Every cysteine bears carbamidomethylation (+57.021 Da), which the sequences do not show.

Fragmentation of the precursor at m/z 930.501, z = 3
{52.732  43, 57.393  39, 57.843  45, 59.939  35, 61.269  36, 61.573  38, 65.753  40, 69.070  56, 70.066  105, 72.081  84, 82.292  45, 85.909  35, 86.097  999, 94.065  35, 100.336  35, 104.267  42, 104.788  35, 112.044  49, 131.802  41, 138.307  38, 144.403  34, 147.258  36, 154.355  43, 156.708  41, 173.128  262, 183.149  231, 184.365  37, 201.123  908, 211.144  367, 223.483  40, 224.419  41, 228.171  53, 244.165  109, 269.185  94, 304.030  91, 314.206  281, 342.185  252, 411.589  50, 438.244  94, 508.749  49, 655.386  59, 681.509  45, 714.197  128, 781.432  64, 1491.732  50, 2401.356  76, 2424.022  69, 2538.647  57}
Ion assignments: 244.165 (y2 +PK), 438.244 (y4 +GH), 781.432 (y7 +PFV), 201.123 (b2 +SL), 314.206 (b3 +I), 655.386 (b6 +PIM), 173.128 (a2), 183.149 (int IP-CO), 211.144 (int IP), 342.185 (int PIM), 70.066 (immonium P), 72.081 (immonium V), 86.097 (immonium L/I)
Plausible peptides:
1. SLIPIMPWGSSIINNASINPFVGHPK (low, 60%)

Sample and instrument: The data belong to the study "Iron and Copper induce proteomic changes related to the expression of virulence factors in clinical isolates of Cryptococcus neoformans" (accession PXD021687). The sample under study is from Cryptococcus neoformans VNI. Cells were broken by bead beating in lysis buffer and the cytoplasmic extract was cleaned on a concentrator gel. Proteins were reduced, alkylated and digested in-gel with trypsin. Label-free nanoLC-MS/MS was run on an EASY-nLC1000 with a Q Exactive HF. Conditions of this sample: strain: clinical isolate 2807 (VNI); material: cytoplasmic protein extract of yeast cells; medium: minimal medium. Digested with trypsin. The experiment used Q Exactive HF as its mass spectrometer.